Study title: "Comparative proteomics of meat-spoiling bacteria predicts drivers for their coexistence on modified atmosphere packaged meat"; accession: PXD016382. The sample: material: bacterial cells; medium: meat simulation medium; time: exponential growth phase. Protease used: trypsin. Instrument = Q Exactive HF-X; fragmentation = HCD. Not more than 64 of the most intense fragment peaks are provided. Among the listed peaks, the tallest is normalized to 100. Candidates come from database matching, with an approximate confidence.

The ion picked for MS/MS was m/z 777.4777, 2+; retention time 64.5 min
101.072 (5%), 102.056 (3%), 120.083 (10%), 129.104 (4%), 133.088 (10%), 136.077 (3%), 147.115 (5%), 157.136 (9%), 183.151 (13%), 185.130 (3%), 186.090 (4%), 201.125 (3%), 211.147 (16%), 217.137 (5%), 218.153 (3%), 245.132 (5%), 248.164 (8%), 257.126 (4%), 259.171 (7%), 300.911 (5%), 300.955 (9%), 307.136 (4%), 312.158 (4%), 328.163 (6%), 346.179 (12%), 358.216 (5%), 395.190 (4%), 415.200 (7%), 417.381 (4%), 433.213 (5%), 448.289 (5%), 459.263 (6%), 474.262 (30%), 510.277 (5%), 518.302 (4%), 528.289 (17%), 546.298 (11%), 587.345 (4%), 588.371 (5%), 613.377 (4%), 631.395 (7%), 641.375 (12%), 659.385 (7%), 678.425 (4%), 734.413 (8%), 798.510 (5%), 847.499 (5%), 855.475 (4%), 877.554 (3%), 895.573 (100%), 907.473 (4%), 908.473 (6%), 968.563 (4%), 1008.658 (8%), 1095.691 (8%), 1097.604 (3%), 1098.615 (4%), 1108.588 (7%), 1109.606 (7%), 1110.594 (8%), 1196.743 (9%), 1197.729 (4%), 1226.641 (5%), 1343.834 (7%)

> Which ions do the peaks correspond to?
147.115 = y1, 218.153 = y2, 588.371 = y6, 798.510 = y8, 895.573 = y9, 448.289 = y9^2, 1008.658 = y10, 1095.691 = y11, 1196.743 = y12, 211.147 = b2, 358.216 = b3, 459.263 = b4, 546.298 = b5, 659.385 = b6, 129.104 = y1-H2O, 201.125 = y2-NH3, 877.554 = y9-H2O, 528.289 = b5-H2O, 641.375 = b6-H2O, 183.151 = a2, 518.302 = a5, 157.136 = internal IA-CO, 185.130 = internal IA, 217.137 = internal PF-CO, 245.132 = internal PF, 346.179 = internal PFT, 433.213 = internal PFTS, 120.083 = immonium F

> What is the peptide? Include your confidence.
1. LPFTSIPPILGSIAK	secure, 99%

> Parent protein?
MFS transporter (KII88_06630, A0AB35G0S8, Leuconostoc gelidum), residues 22 to 36 (not unique: other genes encoding it, 1).

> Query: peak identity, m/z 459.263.
Assignment for m/z 459.263: b4, i.e. the first 4 residues (LPFT), charge 1+.